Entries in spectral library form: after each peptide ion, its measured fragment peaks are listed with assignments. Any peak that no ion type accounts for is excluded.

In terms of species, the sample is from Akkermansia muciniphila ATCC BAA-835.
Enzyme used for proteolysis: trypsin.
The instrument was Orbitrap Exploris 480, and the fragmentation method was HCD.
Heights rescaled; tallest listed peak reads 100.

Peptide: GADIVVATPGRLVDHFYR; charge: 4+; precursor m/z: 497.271
101.071 25 a2
110.071 3 imm H
120.081 6 imm F
129.066 21 b2
143.118 5 int. VA-CO
145.097 3 int. AT-CO
171.113 8 int. VA
171.149 25 int. VV-CO
173.092 3 int. AT
175.119 8 y1
185.165 7 int. IV-CO
199.144 12 int. VV
201.123 31 int. DI-CO
213.160 4 int. IV
226.082 5 b3-H2O
229.118 14 int. DI
244.093 30 b3
270.180 3 int. VVA
311.659 2 y4++
328.188 6 int. DIV
329.182 13 a4
357.176 6 b4
420.559 12 y10+++
454.242 7 y11+++
456.245 7 b5
477.922 3 y12+++
485.248 4 y3
510.944 3 y13+++
621.334 3 y10-H2O++
621.824 7 y10-NH3++
622.311 34 y4
630.336 54 y10++
680.860 30 y11++
707.372 14 y12-H2O++
716.378 100 y12++
756.912 3 y13-H2O++
757.411 4 y13-H2O++ M+1
765.913 43 y13++
815.448 17 y14++
Estimated confidence: confident